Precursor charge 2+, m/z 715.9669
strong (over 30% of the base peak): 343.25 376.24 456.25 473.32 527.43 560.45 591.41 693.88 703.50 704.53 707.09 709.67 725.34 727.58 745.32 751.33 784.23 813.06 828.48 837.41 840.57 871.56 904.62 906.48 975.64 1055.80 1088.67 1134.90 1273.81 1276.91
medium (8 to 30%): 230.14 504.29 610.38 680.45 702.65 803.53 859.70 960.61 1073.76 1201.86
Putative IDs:
#1 [+229.1629]-LLATVLSQK[+229.1629], probability 0.90
Theoretical neutral mass: 1429.9274 Da | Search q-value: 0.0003
Assigned peaks: 707.09 (precursor-18^2), 704.53 (y4), 1088.67 (y8), 591.41 (y3), 727.58 (b5), 840.57 (b6), 456.25 (b2), 343.25 (b1), 376.24 (y1), 904.62 (y6), 975.64 (y7), 527.43 (b3), 1055.80 (b8), 803.53 (y5), 504.29 (y2), 610.38 (b4-18)

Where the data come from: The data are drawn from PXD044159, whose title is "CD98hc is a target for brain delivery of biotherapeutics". The sample comes from Homo sapiens. Digest: trypsin. Precursors were fragmented using CID; instrument: Orbitrap Fusion. Fragment tolerance: 0.5 m/z.